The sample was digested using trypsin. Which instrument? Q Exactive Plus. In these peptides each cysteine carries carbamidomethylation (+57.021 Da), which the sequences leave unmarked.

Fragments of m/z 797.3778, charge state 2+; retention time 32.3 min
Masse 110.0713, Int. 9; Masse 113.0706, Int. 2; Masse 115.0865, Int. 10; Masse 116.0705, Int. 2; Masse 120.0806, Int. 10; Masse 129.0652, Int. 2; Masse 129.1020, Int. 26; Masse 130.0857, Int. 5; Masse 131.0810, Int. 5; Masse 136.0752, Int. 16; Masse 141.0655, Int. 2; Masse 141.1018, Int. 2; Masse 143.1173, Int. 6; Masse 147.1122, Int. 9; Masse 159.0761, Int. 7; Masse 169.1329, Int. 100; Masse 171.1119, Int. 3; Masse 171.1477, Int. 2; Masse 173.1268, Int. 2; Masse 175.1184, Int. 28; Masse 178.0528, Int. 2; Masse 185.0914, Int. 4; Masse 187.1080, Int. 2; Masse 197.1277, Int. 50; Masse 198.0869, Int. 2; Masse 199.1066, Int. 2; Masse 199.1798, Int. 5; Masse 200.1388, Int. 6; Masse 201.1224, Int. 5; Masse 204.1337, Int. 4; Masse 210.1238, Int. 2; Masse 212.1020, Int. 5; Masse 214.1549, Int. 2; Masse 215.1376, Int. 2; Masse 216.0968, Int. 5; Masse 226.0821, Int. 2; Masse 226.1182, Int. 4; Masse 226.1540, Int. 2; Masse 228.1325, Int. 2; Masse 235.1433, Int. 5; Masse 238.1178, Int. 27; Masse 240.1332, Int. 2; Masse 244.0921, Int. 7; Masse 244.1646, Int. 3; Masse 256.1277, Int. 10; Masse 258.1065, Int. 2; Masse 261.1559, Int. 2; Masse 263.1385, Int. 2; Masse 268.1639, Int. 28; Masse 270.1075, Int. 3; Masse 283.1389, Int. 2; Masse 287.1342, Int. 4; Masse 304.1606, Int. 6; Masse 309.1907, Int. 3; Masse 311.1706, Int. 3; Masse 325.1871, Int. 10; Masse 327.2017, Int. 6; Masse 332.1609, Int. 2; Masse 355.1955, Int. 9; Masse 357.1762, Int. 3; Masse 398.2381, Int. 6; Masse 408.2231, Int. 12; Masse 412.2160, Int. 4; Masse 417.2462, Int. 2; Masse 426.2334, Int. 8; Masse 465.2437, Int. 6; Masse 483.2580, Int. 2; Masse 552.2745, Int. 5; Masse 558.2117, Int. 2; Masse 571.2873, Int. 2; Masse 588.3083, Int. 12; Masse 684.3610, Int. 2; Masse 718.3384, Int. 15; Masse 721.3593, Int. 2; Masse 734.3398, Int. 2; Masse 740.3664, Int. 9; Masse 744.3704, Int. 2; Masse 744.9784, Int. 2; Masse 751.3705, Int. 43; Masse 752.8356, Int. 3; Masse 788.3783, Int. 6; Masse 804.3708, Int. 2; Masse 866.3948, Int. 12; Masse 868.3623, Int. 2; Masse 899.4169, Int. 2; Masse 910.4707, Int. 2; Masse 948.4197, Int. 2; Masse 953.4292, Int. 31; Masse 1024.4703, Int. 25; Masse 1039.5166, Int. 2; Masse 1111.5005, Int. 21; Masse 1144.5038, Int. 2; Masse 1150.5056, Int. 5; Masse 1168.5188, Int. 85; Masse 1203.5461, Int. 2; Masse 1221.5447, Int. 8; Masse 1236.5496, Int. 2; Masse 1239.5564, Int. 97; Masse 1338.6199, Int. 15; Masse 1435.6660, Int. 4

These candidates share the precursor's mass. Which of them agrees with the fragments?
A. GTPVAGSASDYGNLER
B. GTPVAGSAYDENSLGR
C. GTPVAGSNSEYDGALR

GTPVAGSASDYGNLER, option A. Matched b and y ions stand at 19 for A, 14 for B and 13 for C.

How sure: 99%
Ions assigned: 175.1184 -> y1 | 304.1606 -> y2 | 417.2462 -> y3 | 588.3083 -> y5 | 751.3705 -> y6 | 866.3948 -> y7 | 953.4292 -> y8 | 1024.4703 -> y9 | 1111.5005 -> y10 | 1168.5188 -> y11 | 1239.5564 -> y12 | 1338.6199 -> y13 | 1435.6660 -> y14 | 718.3384 -> y14(2+) | 159.0761 -> b2 | 256.1277 -> b3 | 355.1955 -> b4 | 426.2334 -> b5 | 483.2580 -> b6 | 287.1342 -> y2-NH3 | 571.2873 -> y5-NH3 | 734.3398 -> y6-NH3 | 1150.5056 -> y11-H2O | 1221.5447 -> y12-H2O | 141.0655 -> b2-H2O | 238.1178 -> b3-H2O | 408.2231 -> b5-H2O | 465.2437 -> b6-H2O | 552.2745 -> b7-H2O | 131.0810 -> a2 | 228.1325 -> a3 | 327.2017 -> a4 | 398.2381 -> a5 | 788.3783 -> precursor-H2O(2+) | 129.0652 -> internal-AG | 143.1173 -> internal-VA-CO | 169.1329 -> internal-PV-CO | 171.1119 -> internal-VA | 197.1277 -> internal-PV | 198.0869 -> internal-AGS-H2O | 199.1066 -> internal-TP | 216.0968 -> internal-AGS | 268.1639 -> internal-PVA | 325.1871 -> internal-PVAG | 357.1762 -> internal-NLE | 412.2160 -> internal-PVAGS | 136.0752 -> imm Y